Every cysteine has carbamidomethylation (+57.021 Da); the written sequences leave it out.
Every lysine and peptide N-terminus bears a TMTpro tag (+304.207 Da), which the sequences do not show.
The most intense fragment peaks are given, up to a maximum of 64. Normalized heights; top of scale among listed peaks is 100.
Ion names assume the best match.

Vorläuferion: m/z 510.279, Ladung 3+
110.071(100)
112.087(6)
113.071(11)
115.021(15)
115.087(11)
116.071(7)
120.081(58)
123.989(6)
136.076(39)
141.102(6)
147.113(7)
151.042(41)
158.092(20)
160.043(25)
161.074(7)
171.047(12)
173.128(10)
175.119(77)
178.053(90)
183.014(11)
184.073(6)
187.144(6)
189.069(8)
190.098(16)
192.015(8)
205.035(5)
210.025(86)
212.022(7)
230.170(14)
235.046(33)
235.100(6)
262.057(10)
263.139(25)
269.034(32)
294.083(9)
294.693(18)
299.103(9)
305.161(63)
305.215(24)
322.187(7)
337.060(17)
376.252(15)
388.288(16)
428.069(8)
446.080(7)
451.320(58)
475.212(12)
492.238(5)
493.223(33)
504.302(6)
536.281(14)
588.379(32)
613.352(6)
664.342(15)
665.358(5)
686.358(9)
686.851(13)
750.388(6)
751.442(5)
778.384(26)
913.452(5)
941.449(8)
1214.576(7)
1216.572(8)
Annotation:
y1	451.320
y2	588.379
y2++	294.693
y3	751.442
b1	376.252
b2	536.281
b3	664.342
b4	778.384
b5	941.449
a4	750.388
a5	913.452
immonium H	110.071
immonium Y	136.076
tag ion	305.215
Proposed sequence: ACQNYHK - 0.99
Mods: only the fixed ones
Elemental formula: C54[13C]14H107N15[15N]4O18S
Calculated monoisotopic mass: 1527.8113 Da
Intensity explained: 28%
Protein: Phosphatidylcholine transfer protein (Pctp, P53808)
Residues: 206-212
Residues whose order the peaks leave open: none

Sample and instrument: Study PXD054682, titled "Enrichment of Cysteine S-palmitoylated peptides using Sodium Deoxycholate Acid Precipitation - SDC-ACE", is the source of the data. Organisms in this study: Acyrthosiphon pisum and Mus musculus. The study introduces SDC-ACE, an enrichment method for S-palmitoylated peptides based on their co-precipitation with sodium deoxycholate under acidic conditions. It is applied to mouse brain, to six mouse tissues compared by TMTpro labelling, and to brains of diabetic db/db mice versus wild type. The digesting enzyme was trypsin. Acquired with HCD fragmentation.